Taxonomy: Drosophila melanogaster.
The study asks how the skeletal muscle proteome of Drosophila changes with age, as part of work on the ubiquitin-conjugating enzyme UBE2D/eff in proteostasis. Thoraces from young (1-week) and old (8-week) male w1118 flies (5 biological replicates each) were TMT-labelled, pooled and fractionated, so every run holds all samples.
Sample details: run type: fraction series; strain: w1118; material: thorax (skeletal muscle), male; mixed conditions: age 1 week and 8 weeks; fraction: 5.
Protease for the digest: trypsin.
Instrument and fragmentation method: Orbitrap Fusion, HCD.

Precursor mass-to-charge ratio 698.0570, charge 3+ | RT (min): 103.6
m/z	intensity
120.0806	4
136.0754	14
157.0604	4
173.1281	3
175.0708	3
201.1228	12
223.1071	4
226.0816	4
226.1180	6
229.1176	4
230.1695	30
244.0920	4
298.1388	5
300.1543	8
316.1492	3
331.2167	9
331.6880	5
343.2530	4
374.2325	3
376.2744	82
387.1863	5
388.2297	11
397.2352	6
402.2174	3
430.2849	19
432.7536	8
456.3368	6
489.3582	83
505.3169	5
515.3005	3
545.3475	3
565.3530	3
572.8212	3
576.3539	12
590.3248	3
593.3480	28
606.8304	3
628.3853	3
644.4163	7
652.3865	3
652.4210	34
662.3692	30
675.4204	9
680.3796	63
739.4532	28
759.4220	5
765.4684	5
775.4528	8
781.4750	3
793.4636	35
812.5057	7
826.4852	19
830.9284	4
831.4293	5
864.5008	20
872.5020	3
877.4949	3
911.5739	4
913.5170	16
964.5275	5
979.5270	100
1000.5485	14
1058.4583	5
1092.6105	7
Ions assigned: [(376.2744, "y1+ +K[TMT6plex]"), (489.3582, "y2+ +L"), (652.4210, "y3+ +Y"), (739.4532, "y4+ +S"), (826.4852, "y5+ +S"), (913.5170, "y6+ +S"), (1000.5485, "y7+ +S"), (331.2167, "b1+ +[TMT6plex]-T"), (430.2849, "b2+ +V"), (593.3480, "b3+ +Y"), (680.3796, "b4+ +S"), (793.4636, "b5+ +L"), (864.5008, "b6+ +A"), (979.5270, "b7+ +D"), (1092.6105, "b8+ +L"), (662.3692, "b4-H2O+"), (775.4528, "b5-H2O+"), (565.3530, "a3+"), (652.3865, "a4+"), (765.4684, "a5+"), (157.0604, "int(SS-H2O)"), (173.1281, "int(SL-CO)"), (175.0708, "int(SS)"), (201.1228, "int(SL)"), (229.1176, "int(DL)"), (298.1388, "int(DLS-H2O)"), (300.1543, "int(LAD)"), (316.1492, "int(DLS)"), (387.1863, "int(SLAD)"), (136.0754, "immonium Y"), (230.1695, "whole tag")]
Candidate: [TMT6plex]-TVYSLADLSSSSYLK[TMT6plex]
Posterior probability: 99%
Calculated mass: 2091.1505 Da; Precursor mass error: -0.7 ppm; Matched intensity: 81%; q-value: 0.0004; Protein match: Cuticular protein 72Ec (Cpr72Ec, Q9VV46); Taxon: Drosophila melanogaster; Observed mass: 2091.149 Da